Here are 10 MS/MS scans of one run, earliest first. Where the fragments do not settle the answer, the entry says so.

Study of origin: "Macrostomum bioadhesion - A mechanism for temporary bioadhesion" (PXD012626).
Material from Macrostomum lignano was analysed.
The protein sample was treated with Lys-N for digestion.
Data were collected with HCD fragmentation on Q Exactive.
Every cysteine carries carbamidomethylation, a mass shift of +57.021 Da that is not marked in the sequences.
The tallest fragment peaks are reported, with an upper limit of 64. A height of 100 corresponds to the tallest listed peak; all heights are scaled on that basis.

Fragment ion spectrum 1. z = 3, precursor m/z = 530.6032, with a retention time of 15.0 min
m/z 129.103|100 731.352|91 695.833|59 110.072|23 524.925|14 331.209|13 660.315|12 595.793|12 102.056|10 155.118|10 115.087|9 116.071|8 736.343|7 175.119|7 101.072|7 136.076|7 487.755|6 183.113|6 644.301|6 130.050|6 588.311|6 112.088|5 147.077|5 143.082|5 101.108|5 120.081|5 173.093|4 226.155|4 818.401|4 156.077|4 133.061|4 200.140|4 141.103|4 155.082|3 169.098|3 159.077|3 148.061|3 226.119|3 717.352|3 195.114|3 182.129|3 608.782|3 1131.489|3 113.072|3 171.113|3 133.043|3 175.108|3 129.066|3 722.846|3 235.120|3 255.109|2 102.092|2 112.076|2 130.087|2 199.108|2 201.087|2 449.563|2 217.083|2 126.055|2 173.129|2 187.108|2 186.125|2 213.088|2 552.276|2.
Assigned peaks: -
Possible peptides: unknown

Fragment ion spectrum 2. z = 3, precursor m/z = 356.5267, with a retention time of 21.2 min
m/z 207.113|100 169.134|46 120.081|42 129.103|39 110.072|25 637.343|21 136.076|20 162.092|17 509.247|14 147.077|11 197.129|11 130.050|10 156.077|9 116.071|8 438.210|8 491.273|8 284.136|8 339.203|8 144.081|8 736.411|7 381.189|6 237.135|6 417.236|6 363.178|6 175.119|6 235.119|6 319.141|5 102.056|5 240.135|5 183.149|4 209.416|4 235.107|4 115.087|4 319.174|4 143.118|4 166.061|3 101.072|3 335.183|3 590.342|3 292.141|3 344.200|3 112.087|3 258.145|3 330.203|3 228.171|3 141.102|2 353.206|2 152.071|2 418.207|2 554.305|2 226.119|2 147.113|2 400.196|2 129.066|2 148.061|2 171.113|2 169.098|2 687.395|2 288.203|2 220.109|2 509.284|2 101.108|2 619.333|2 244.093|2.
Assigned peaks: -
Possible peptides: unknown

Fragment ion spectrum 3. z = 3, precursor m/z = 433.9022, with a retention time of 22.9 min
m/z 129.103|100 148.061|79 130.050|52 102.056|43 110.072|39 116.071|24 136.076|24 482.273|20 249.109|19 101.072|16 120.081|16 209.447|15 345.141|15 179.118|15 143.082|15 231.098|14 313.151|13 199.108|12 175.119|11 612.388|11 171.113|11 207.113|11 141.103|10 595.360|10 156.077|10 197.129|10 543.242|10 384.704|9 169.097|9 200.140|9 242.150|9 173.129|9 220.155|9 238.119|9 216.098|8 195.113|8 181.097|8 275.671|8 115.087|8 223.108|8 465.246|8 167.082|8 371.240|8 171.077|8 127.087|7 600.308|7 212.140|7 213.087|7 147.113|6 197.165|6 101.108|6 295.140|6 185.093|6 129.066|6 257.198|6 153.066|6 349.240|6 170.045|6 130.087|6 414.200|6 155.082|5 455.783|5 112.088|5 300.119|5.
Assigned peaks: -
Possible peptides: unknown

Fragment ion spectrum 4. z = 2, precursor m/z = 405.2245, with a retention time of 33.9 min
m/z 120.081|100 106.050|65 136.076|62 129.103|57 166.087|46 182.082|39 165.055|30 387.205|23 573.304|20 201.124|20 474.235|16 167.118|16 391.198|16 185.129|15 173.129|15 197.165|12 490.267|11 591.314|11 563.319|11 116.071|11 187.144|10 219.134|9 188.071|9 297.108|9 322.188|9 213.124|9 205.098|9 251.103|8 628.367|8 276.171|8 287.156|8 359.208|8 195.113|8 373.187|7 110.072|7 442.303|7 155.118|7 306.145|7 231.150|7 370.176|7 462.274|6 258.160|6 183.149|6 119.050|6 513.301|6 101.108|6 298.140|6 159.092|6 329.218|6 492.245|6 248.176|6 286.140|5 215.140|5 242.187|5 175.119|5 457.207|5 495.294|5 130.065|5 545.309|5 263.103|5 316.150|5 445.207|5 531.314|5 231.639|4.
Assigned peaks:
| m/z | ion |
|---|---|
| 106.050 | y1 |
| 219.134 | y2 |
| 276.171 | b2 |
| 591.314 | b5 |
| 201.124 | y2-18 |
| 258.160 | b2-18 |
| 387.205 | b3-18 |
| 573.304 | b5-18 |
| 287.156 | b5-18^2 |
| 101.108 | a1 |
| 248.176 | a2 |
| 563.319 | a5 |
| 298.140 | internal-EVS-18 |
| 316.150 | internal-EVS |
| 120.081 | Imm-F |
Possible peptides:
  KFEVSLS, probability 0.35

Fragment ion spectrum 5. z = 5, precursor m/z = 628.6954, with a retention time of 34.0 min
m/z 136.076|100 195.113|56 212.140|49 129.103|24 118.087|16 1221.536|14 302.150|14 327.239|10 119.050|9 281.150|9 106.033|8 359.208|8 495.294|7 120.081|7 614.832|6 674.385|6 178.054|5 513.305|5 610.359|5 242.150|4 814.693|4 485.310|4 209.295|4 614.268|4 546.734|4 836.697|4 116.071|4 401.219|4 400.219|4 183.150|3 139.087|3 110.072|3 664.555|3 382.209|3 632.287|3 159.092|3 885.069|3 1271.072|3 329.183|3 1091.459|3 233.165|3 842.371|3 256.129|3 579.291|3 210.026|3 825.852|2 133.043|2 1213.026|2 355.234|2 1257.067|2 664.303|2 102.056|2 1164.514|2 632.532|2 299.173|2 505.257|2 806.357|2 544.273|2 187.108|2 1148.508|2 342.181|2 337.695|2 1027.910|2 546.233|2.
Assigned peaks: -
Possible peptides: no confident match

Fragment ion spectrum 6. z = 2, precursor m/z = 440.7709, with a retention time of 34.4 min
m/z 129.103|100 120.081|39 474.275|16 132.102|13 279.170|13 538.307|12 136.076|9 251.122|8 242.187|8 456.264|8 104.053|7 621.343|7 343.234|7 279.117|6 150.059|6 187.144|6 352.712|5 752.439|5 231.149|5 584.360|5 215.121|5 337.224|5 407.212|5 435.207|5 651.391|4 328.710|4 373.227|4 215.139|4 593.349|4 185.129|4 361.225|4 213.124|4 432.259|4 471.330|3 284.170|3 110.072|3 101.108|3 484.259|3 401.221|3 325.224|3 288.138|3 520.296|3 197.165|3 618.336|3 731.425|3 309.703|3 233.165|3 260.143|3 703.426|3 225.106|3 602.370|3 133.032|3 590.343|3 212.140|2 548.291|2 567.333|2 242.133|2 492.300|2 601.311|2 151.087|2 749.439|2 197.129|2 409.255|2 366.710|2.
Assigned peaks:
| m/z | ion |
|---|---|
| 132.102 | y1 |
| 538.307 | y4 |
| 651.391 | y5 |
| 752.439 | y6 |
| 343.234 | b3 |
| 621.343 | b5 |
| 749.439 | b6 |
| 242.187 | y2-18 |
| 373.227 | y3-18 |
| 520.296 | y4-18 |
| 212.140 | b2-18 |
| 213.124 | b2-17 |
| 325.224 | b3-18 |
| 731.425 | b6-18 |
| 366.710 | b6-17^2 |
| 101.108 | a1 |
| 593.349 | a5 |
| 432.259 | prec-17^2 |
| 407.212 | internal-FMK |
| 104.053 | Imm-M |
| 120.081 | Imm-F |
Possible peptides:
  KTLFMKL, probability 0.65
  KTFLMKL, probability 0.05

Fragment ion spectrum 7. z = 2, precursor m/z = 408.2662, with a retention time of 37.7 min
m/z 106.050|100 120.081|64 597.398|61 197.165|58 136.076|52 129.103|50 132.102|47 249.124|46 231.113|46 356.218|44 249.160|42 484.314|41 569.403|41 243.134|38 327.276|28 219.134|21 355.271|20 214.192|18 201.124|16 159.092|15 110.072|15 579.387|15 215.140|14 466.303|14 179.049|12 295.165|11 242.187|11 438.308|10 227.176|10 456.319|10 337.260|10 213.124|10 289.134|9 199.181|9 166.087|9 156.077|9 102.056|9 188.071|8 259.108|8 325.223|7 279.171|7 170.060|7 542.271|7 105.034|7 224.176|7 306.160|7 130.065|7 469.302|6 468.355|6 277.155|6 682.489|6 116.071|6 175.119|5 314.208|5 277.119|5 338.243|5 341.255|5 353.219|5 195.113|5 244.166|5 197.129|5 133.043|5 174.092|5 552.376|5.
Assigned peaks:
| m/z | ion |
|---|---|
| 106.050 | y1 |
| 219.134 | y2 |
| 242.187 | b2 |
| 355.271 | b3 |
| 484.314 | b4 |
| 597.398 | b5 |
| 201.124 | y2-18 |
| 314.208 | y3-18 |
| 224.176 | b2-18 |
| 337.260 | b3-18 |
| 338.243 | b3-17 |
| 466.303 | b4-18 |
| 579.387 | b5-18 |
| 214.192 | a2 |
| 327.276 | a3 |
| 456.319 | a4 |
| 569.403 | a5 |
| 356.218 | internal-IIE |
| 469.302 | internal-IIEI |
| 102.056 | Imm-E |
Possible peptides:
  KIIEILS, probability 0.90

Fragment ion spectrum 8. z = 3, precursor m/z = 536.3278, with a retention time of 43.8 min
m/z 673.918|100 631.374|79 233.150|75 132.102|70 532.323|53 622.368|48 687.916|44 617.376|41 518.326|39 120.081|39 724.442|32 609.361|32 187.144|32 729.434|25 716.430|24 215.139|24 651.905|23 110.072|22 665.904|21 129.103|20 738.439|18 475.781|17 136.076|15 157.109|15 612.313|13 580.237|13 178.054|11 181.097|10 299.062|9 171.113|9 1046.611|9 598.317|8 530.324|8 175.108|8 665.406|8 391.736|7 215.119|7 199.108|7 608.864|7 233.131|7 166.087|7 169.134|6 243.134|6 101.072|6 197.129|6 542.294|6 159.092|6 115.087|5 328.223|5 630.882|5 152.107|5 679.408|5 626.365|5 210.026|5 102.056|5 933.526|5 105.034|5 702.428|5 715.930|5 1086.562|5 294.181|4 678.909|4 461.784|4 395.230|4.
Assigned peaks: -
Possible peptides: no peptide assigned

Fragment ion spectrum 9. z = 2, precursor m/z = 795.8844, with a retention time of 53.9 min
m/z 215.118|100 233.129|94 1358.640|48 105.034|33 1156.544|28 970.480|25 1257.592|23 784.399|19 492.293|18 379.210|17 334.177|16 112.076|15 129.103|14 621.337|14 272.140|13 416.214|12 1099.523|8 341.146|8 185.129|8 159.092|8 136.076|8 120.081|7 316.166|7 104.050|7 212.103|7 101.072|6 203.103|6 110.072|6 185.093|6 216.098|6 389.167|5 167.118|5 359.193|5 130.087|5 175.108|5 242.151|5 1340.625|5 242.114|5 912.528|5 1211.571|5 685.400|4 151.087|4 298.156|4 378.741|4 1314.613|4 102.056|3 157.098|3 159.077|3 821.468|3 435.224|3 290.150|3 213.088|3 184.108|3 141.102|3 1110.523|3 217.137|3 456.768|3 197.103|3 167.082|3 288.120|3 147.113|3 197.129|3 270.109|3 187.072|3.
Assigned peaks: -
Possible peptides: unknown

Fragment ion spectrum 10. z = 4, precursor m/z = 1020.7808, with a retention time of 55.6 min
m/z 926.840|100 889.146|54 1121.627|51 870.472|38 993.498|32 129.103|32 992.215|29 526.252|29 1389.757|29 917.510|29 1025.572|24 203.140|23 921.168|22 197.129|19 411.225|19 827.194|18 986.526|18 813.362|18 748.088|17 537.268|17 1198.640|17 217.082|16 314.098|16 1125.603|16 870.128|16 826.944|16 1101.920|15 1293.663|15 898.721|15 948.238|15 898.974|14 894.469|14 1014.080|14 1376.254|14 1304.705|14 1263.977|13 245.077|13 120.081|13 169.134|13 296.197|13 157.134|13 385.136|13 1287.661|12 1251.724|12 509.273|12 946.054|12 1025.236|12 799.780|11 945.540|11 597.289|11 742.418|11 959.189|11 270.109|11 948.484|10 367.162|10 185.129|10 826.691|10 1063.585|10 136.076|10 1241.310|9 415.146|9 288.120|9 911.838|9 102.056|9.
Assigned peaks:
| m/z | ion |
|---|---|
| 203.140 | y2 |
| 1014.080 | b17^2 |
| 1121.627 | b19^2 |
| 748.088 | b19^3 |
| 1304.705 | b23^2 |
| 889.146 | b24^3 |
| 1389.757 | b25^2 |
| 926.840 | b25^3 |
| 959.189 | b26^3 |
| 992.215 | b27^3 |
| 1025.236 | b28^3 |
| 1063.585 | b29^3 |
| 1101.920 | b30^3 |
| 1125.603 | b31^3 |
| 185.129 | y2-18 |
| 270.109 | internal-GPD |
| 288.120 | internal-DAT |
| 296.197 | internal-PVV |
| 367.162 | internal-PGPD |
| 411.225 | internal-PVVD |
| 526.252 | internal-PVVDD |
| 537.268 | internal-PGPDGI |
| 597.289 | internal-PVVDDA |
| 102.056 | Imm-E |
| 1025.572 | b28^3 iso1 |
Possible peptides:
  KLQPQDRLTELANRLLHSQPGPDGIPVVDDATDESAIA, probability 0.90